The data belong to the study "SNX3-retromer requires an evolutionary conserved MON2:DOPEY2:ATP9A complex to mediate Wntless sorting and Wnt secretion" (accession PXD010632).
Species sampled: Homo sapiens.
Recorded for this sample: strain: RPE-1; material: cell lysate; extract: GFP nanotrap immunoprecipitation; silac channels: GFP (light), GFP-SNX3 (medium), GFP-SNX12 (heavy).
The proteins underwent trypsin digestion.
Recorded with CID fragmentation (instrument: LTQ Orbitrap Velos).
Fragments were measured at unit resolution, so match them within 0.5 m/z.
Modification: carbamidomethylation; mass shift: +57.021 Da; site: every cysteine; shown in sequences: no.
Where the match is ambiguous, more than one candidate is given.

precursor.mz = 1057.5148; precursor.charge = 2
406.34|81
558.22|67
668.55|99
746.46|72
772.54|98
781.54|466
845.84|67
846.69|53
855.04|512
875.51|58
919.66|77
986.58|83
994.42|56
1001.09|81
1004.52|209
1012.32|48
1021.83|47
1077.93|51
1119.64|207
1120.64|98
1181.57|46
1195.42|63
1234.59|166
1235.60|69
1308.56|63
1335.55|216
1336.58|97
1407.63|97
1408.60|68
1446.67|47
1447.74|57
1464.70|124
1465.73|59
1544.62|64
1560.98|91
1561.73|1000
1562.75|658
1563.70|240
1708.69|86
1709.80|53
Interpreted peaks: b(3) = 406.34, y(11)^2 = 668.55, y(6) = 746.46, y(13)-H2O^2 = 772.54, y(13)^2 = 781.54, y(14)-H2O^2 = 845.84, y(14)^2 = 855.04, y(7) = 875.51, y(15)^2 = 919.66, y(8)-H2O = 986.58, y(16)^2 = 1001.09, y(8) = 1004.52, y(9) = 1119.64, y(9) isotope = 1120.64, y(10) = 1234.59, y(10) isotope = 1235.60, y(11) = 1335.55, y(11) isotope = 1336.58, y(12)-H2O = 1446.67, y(12)-NH3 = 1447.74, y(12) = 1464.70, y(12) isotope = 1465.73, y(13)-NH3 = 1544.62, y(13) = 1561.73, y(13) isotope = 1562.75, y(14) = 1708.69, y(14) isotope = 1709.80
First choice: IYEFPETDDEEENK(+8)LVK(+8) - secure, 99%
PTMs: a heavy SILAC label on K14 and a heavy SILAC label on K17; Monoisotopic mass: 2113.0074 Da; Matched intensity: 83%; Cleavages seen: 11 of 16; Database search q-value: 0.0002; Source protein: Septin-7 (SEPTIN7, Q16181); Protein positions: 222-238; Observed mass: 2113.015 Da; Order not fixed by the main ion series: E12-K17